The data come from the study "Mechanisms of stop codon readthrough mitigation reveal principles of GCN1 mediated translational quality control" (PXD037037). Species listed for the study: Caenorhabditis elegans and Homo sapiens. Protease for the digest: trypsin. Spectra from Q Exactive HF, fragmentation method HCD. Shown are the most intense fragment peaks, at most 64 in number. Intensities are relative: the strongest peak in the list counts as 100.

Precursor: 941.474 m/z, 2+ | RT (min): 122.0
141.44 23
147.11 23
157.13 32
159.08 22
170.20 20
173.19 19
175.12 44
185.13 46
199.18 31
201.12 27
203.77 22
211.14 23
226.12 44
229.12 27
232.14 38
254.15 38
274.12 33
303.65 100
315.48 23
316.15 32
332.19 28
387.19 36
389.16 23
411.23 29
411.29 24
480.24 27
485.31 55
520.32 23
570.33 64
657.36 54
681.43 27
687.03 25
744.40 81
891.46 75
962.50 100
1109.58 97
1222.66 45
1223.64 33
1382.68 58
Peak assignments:
175.12  y1
232.14  y2
570.33  y5
657.36  y6
744.40  y7
891.46  y8
962.50  y9
1109.58  y10
1222.66  y11
1382.68  y12
159.08  b2
387.19  b4
254.15  b3-H2O
201.12  int. SL
226.12  int. PQ
229.12  int. LD
274.12  int. LC[Carbamidomethyl]
316.15  int. SLD
Call: ASLDLC[Carbamidomethyl]LFAFSSPQLGR 0.99
Modifications: carbamidomethylation on C6; Share of listed intensity explained: 58%; Bonds covered: 12 of 16; Source protein: Mitochondrial cardiolipin hydrolase (PLD6, Q8N2A8); Position in protein: 92-108; Organism: Homo sapiens; Precursor neutral mass: 1880.933 Da